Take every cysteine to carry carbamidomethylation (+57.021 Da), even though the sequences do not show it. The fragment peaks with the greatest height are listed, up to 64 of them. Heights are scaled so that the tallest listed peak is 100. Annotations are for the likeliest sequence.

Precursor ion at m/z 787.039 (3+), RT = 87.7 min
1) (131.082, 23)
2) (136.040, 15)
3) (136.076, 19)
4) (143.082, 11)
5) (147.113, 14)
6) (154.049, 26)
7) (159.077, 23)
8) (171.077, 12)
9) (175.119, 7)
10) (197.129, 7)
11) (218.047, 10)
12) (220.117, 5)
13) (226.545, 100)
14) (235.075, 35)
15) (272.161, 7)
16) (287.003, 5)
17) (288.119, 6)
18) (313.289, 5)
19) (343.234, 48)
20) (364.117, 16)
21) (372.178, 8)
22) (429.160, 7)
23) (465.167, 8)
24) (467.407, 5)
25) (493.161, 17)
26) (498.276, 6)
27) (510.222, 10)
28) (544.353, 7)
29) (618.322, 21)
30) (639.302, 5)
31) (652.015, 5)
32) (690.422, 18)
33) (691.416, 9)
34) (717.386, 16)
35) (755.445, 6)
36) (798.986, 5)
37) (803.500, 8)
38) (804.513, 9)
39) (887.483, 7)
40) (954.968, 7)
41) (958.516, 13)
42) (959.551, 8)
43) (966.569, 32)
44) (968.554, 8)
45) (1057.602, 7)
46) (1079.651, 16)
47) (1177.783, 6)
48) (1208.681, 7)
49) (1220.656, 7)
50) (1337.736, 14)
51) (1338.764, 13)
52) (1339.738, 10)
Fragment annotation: 175.119 (y1 +R); 618.322 (y6); 717.386 (y7 +V); 887.483 (y9 +GL); 958.516 (y10 +A); 1057.602 (y11 +V); 1220.656 (y12 +Y); 954.968 (y17²⁺); 159.077 (b2 +SA); 288.119 (b3 +E); 131.082 (a2); 136.076 (immonium Y)
Rank 1: SAEYDLYCHYVAGLVGEGLSR (99%)
Modifications: only the fixed ones | Formula: C104H155N27O34S | Theoretical neutral mass: 2358.0950 Da | Matched intensity: 22% | Bonds covered: 10 of 20 | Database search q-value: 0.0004 | Neutral mass: 2358.095 Da | Order not fixed by the main ion series: S1-A2, D5-H9, G13-L14, G16-S20
Probable second peptide in the scan: SM[Oxidation]EEIYLFSLPVK (2+, m/z 786.41): 147.113 (y1); 235.075 (b2); 343.234 (y3); 364.117 (b3); 493.161 (b4); 690.422 (y6); 803.500 (y7); 966.569 (y8); 1079.651 (y9); 1337.736 (y11)

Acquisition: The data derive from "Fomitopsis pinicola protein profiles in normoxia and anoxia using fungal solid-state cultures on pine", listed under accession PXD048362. Material from Fomitopsis pinicola was analysed. The digestion used trypsin. Instrument = Orbitrap Exploris 480.